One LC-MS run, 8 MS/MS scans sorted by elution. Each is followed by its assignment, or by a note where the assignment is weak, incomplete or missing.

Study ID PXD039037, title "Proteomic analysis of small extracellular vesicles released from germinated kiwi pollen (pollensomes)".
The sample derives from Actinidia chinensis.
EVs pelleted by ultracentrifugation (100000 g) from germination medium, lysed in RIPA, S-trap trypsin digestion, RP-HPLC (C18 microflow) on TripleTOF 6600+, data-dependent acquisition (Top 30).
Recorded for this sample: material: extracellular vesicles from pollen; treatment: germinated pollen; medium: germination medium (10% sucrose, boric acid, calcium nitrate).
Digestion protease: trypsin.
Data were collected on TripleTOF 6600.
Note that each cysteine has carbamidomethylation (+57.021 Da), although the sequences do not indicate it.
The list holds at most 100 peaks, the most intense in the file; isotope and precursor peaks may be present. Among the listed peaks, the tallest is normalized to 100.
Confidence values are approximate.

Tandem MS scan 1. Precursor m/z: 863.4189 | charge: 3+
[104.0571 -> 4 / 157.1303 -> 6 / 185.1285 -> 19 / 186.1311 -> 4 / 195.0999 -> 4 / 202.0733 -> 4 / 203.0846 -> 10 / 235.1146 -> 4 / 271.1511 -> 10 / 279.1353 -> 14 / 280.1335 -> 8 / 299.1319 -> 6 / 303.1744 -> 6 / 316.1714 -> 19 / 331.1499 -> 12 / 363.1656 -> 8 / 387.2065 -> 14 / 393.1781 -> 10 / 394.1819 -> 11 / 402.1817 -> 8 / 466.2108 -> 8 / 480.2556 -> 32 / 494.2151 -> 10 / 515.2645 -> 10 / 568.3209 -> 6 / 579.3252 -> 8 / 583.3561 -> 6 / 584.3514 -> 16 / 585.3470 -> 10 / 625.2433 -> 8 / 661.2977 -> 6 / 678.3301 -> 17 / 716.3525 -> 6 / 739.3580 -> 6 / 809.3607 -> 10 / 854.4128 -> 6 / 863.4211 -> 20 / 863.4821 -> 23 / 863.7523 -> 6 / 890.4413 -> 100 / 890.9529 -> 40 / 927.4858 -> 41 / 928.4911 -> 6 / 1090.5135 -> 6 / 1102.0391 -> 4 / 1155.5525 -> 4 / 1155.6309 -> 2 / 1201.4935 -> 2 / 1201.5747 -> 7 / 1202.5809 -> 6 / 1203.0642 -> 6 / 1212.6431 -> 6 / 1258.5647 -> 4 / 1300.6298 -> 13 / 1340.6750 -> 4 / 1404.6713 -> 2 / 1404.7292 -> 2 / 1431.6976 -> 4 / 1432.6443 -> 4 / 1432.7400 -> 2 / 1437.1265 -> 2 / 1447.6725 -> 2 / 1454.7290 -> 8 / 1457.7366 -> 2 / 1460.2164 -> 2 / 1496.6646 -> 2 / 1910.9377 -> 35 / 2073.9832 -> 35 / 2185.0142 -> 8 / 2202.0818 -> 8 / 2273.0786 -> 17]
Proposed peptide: AIMAQYMPLDNQGEVPNHVPHGAV
Chance of being right: 0.90
Monoisotopic mass: 2587.2312 Da; Protein: Vacuolar-sorting receptor 1 like (CEY00_Acc00085, A0A2R6QZ72); Taxon: Actinidia chinensis
Peak assignments: 480.2556: y5, 579.3252: y6, 927.4858: y9, 1340.6750: y13, 1454.7290: y14, 890.4413: y17++, 1910.9377: y18, 2073.9832: y19, 2273.0786: y21, 185.1285: b2, 316.1714: b3, 387.2065: b4, 515.2645: b5, 678.3301: b6, 809.3607: b7, 2185.0142: y20-NH3, 661.2977: b6-NH3, 863.4211: parent+++, 203.0846: int MA, 363.1656: int AQY, 186.1311: b2 isotope, 863.7523: parent+++ isotope, 928.4911: y9 isotope

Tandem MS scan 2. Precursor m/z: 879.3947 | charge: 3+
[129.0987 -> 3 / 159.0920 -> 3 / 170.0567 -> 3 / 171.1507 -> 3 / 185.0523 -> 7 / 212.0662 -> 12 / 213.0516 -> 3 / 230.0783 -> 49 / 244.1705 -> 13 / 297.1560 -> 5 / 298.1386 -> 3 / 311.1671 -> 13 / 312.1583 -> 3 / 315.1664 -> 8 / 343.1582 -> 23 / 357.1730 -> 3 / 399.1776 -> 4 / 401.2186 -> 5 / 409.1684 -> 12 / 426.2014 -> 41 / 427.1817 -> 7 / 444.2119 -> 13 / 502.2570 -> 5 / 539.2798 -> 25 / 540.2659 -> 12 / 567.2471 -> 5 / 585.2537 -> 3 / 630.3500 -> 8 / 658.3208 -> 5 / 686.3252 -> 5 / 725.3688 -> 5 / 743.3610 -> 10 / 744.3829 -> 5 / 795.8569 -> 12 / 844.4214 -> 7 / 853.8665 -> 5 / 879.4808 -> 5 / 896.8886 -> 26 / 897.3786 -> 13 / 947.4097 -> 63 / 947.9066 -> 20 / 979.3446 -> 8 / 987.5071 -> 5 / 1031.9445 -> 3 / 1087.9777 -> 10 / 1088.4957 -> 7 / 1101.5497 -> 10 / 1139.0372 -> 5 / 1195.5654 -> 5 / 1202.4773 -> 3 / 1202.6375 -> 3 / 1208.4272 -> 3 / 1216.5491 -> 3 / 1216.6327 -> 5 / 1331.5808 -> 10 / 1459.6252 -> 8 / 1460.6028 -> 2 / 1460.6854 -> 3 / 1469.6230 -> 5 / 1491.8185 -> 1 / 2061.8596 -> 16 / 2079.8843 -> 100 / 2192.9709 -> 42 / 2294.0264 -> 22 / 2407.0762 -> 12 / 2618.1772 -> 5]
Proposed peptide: DNLTLWTSDMQDDGGDEIKEEPK
Chance of being right: 0.99
Monoisotopic mass: 2635.1596 Da; Protein: 14-3-3-like protein (CEY00_Acc06786, A0A2R6RGR6); Taxon: Actinidia chinensis
Peak assignments: 244.1705: y2, 502.2570: y4, 630.3500: y5, 987.5071: y8, 1101.5497: y10, 1331.5808: y12, 795.8569: y14++, 896.8886: y16++, 947.4097: y17++, 2079.8843: y18, 2192.9709: y19, 2294.0264: y20, 2407.0762: y21, 230.0783: b2, 343.1582: b3, 444.2119: b4, 743.3610: b6, 844.4214: b7, 2061.8596: y18-H2O, 1031.9445: y18-NH3++, 1087.9777: y19-H2O++, 1088.4957: y19-NH3++, 1195.5654: y21-NH3++, 212.0662: b2-H2O, 213.0516: b2-NH3, 426.2014: b4-H2O, 427.1817: b4-NH3, 539.2798: b5-H2O, 540.2659: b5-NH3, 725.3688: b6-H2O, 315.1664: a3, 401.2186: int TLW, 159.0920: imm(W), 947.9066: y17++ isotope

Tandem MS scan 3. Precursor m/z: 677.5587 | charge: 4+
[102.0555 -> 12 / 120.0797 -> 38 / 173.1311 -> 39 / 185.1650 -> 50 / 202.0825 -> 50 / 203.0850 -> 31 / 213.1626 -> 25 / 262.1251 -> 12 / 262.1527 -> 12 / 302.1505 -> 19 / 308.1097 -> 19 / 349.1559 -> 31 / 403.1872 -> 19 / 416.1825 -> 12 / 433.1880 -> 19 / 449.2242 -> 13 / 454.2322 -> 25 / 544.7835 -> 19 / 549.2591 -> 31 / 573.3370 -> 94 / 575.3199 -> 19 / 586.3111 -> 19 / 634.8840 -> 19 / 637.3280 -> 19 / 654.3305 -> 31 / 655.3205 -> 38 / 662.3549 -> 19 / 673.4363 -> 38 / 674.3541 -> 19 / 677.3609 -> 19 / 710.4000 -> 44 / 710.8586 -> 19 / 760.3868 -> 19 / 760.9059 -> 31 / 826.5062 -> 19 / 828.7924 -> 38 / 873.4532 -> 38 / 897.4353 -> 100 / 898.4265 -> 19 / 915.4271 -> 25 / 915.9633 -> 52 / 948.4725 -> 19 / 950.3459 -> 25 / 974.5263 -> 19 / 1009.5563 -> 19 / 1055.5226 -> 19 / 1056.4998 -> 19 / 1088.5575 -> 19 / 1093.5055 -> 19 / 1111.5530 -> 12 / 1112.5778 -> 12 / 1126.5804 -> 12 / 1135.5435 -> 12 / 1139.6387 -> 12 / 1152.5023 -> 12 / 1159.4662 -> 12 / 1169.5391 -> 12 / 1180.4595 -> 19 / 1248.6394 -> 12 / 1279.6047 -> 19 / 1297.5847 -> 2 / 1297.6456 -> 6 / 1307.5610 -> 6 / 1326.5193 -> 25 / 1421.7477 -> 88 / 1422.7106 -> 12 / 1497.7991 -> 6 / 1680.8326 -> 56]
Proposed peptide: VIPGFMCQGGDFTAGNGTGGESIYGSK
Chance of being right: 0.60
Next best: something unlisted, 0.40
Peak assignments: 454.2322: y4, 897.4353: y9, 449.2242: y9++, 1055.5226: y11, 1169.5391: y12, 1297.5847: y14, 213.1626: b2, 637.3280: y6-NH3, 1152.5023: y12-NH3, 1279.6047: y14-H2O, 915.4271: b8-H2O, 185.1650: a2, 302.1505: int PGF, 102.0555: imm(E), 120.0797: imm(F)

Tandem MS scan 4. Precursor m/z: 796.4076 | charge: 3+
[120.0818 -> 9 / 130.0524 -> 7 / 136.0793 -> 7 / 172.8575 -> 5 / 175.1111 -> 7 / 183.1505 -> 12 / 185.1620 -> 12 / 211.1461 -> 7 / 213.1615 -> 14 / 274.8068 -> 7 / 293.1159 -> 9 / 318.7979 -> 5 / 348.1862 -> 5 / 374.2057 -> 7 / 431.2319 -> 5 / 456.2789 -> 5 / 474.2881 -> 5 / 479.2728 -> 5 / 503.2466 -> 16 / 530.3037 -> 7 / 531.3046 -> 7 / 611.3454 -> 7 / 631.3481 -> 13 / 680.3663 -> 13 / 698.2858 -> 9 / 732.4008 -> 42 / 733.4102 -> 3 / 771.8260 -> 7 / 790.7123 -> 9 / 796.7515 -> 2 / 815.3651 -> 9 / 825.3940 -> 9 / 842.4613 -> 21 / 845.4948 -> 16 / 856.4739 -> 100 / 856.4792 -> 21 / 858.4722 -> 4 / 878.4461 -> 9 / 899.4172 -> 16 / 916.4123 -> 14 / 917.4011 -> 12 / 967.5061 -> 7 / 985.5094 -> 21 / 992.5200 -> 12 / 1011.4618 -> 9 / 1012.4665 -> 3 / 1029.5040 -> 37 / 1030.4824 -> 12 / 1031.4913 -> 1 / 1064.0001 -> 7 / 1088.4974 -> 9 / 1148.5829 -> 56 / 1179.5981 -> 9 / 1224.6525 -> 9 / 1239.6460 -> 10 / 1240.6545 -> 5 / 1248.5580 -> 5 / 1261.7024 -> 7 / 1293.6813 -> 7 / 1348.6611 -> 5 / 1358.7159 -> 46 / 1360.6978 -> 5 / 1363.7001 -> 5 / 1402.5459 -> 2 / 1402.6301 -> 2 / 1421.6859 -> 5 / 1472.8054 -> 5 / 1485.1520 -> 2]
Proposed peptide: ITAWNSDQLPIYEPGLDEVVK
Chance of being right: 0.90
Monoisotopic mass: 2386.2056 Da; Protein: UDP-glucose 6-dehydrogenase (CEY00_Acc18324, A0A2R6QH72); Taxon: Actinidia chinensis
Peak assignments: 474.2881: y4, 856.4792: y8, 985.5094: y9, 1148.5829: y10, 631.3481: y11++, 1358.7159: y12, 916.4123: b8, 1029.5040: b9, 1239.6460: b11, 456.2789: y4-H2O, 967.5061: y9-H2O, 374.2057: int PIY, 503.2466: int PIYE, 1240.6545: b11 isotope

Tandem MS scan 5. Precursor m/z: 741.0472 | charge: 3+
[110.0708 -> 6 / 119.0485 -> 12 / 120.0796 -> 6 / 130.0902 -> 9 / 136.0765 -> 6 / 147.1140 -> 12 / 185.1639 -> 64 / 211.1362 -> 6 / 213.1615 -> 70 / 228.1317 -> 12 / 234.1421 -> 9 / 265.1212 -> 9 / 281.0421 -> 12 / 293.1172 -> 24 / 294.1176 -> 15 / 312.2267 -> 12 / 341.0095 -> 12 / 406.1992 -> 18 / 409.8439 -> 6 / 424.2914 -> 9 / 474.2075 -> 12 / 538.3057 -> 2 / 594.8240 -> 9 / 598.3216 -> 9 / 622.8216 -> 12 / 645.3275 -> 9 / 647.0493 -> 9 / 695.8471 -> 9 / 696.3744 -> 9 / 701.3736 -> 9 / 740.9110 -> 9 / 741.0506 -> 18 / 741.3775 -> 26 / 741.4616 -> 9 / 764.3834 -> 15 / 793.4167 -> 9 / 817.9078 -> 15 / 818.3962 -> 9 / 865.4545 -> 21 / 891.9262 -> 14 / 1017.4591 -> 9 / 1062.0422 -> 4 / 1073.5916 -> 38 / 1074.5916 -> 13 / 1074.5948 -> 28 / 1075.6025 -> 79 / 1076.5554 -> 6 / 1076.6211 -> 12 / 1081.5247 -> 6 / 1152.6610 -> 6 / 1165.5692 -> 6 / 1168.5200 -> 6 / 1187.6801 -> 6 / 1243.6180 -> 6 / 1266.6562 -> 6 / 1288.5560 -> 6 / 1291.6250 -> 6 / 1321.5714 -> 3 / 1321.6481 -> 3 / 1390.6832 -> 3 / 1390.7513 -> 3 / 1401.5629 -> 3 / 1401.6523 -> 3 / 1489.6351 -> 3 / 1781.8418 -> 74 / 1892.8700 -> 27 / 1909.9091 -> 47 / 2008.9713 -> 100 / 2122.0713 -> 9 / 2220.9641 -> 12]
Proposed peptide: VLVQFEDFANHNAFELLSK
Chance of being right: 0.90
Monoisotopic mass: 2220.1215 Da; Protein: Malic enzyme (CEY00_Acc09885, A0A2R6R4B8); Taxon: Actinidia chinensis
Peak assignments: 147.1140: y1, 234.1421: y2, 1243.6180: y11, 1390.6832: y12, 695.8471: y12++, 817.9078: y14++, 1781.8418: y15, 1909.9091: y16, 2008.9713: y17, 2122.0713: y18, 213.1615: b2, 312.2267: b3, 1892.8700: y16-NH3, 185.1639: a2, 741.0506: parent+++, 228.1317: int VQ, 110.0708: imm(H), 120.0796: imm(F)

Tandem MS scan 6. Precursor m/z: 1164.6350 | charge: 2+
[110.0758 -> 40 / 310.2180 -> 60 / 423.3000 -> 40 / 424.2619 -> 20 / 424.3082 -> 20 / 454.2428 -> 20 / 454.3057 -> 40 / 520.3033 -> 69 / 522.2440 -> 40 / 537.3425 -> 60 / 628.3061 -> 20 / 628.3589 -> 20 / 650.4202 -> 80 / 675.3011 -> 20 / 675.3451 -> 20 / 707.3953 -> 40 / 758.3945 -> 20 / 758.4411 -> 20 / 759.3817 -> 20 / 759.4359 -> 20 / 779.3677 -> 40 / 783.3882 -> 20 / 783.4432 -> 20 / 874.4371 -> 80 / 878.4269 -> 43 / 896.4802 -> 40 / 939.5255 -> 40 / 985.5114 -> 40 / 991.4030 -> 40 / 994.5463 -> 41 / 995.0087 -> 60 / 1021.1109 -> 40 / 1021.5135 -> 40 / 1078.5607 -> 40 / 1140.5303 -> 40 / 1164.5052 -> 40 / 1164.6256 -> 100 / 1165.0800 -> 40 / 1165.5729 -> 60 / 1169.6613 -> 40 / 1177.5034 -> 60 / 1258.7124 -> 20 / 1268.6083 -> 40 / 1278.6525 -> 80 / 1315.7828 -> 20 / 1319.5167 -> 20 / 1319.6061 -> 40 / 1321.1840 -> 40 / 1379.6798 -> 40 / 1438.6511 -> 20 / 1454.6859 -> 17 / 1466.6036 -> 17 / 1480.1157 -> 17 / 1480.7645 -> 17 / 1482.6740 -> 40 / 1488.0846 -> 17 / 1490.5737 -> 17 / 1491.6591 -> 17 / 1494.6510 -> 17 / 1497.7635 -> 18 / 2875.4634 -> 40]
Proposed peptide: LNLPVLPTTTIGSFPQTMELR
Chance of being right: 0.90
Monoisotopic mass: 2327.2559 Da
Peak assignments: 874.4371: y7, 1021.5135: y8, 1278.6525: y11, 1379.6798: y12, 1480.7645: y13, 896.4802: y16++, 994.5463: y18++, 537.3425: b5, 650.4202: b6, 759.3817: y6-H2O, 985.5114: y18-H2O++, 520.3033: b5-NH3, 423.3000: int LPVL

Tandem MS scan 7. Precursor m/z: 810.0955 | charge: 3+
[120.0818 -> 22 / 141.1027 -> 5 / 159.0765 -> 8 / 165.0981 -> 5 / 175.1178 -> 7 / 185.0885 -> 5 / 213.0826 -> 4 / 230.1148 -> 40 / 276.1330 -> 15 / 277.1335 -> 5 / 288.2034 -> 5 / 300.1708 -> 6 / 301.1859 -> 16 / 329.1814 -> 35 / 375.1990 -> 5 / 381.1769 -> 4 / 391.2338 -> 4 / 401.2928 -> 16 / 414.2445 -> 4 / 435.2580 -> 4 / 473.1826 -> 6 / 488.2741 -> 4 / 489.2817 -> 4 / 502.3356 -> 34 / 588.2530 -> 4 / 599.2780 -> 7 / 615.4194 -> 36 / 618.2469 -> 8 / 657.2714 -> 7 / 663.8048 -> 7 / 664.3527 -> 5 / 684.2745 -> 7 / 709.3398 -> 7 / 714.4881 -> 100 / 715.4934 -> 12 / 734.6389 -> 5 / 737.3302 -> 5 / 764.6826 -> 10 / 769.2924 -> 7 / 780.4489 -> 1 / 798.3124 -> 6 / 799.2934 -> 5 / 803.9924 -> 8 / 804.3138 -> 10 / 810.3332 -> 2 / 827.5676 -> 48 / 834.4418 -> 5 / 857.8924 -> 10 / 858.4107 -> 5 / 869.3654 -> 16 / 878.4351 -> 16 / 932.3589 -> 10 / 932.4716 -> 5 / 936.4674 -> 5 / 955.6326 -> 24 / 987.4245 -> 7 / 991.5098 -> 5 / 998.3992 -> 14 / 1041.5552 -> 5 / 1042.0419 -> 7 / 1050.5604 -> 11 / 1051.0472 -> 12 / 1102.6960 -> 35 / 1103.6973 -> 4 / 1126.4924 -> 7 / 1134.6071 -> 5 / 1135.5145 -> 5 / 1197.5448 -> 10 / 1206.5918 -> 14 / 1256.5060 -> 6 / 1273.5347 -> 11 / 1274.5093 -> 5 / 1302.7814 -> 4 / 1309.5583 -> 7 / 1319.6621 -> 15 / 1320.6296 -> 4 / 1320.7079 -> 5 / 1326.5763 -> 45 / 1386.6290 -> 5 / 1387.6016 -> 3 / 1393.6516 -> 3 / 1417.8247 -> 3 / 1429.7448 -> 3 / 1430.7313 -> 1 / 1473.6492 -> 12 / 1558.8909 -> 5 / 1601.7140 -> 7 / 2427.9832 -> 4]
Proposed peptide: TGAVPDPASTDNAEFQIVLTIIR
Chance of being right: 0.99
Monoisotopic mass: 2427.2646 Da; Protein: Adenosylhomocysteinase (CEY00_Acc08798, A0A2R6R8R2); Taxon: Actinidia chinensis
Peak assignments: 175.1178: y1, 288.2034: y2, 401.2928: y3, 502.3356: y4, 615.4194: y5, 714.4881: y6, 827.5676: y7, 955.6326: y8, 1102.6960: y9, 1302.7814: y11, 1050.5604: y19++, 159.0765: b2, 230.1148: b3, 329.1814: b4, 709.3398: b8, 1126.4924: b12, 1197.5448: b13, 1326.5763: b14, 1473.6492: b15, 1601.7140: b16, 1041.5552: y19-H2O++, 1042.0419: y19-NH3++, 1309.5583: b14-NH3, 301.1859: a4, 276.1330: int FQ, 381.1769: int PDPA, 120.0818: imm(F), 277.1335: int FQ isotope, 715.4934: y6 isotope, 1103.6973: y9 isotope

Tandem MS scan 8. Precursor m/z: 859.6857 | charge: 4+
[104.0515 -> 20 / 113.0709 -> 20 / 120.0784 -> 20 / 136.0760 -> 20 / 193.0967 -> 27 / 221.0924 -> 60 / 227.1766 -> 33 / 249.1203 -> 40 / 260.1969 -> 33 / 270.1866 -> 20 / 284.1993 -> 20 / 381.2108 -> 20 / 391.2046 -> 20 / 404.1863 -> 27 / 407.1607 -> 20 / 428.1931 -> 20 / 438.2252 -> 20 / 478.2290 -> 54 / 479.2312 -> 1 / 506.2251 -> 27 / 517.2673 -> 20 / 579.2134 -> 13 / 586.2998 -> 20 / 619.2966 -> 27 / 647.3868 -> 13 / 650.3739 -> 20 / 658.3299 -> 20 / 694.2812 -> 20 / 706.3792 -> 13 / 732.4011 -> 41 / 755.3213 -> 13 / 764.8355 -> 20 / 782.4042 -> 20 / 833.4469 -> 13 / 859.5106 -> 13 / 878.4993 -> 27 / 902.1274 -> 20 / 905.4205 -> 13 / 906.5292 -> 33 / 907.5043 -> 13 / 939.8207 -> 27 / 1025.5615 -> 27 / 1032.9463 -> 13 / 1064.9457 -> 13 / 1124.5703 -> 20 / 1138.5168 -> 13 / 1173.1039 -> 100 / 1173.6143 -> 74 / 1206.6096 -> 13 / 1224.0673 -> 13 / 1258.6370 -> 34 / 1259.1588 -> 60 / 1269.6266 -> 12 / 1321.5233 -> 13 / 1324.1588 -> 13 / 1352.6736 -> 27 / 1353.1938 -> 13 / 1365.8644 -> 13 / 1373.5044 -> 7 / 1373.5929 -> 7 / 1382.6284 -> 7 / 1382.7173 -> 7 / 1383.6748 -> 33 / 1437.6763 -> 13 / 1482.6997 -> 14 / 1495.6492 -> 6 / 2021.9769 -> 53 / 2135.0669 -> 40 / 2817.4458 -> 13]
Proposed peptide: GYEGVLLGMGNPLLDISSHVDQDFLDKFDIK
Chance of being right: 0.99
Monoisotopic mass: 3434.7068 Da
Peak assignments: 260.1969: y2, 878.4993: y7, 1025.5615: y8, 1383.6748: y11, 2021.9769: y17, 2135.0669: y18, 1124.5703: y19++, 1173.1039: y20++, 782.4042: y20+++, 1258.6370: y22++, 1324.1588: y23++, 1352.6736: y24++, 902.1274: y24+++, 2817.4458: y25, 939.8207: y25+++, 221.0924: b2, 407.1607: b4, 506.2251: b5, 619.2966: b6, 732.4011: b7, 193.0967: a2, 478.2290: a5, 227.1766: int LL, 284.1993: int LLG, 104.0515: imm(M), 120.0784: imm(F), 136.0760: imm(Y), 479.2312: a5 isotope, 1173.6143: y20++ isotope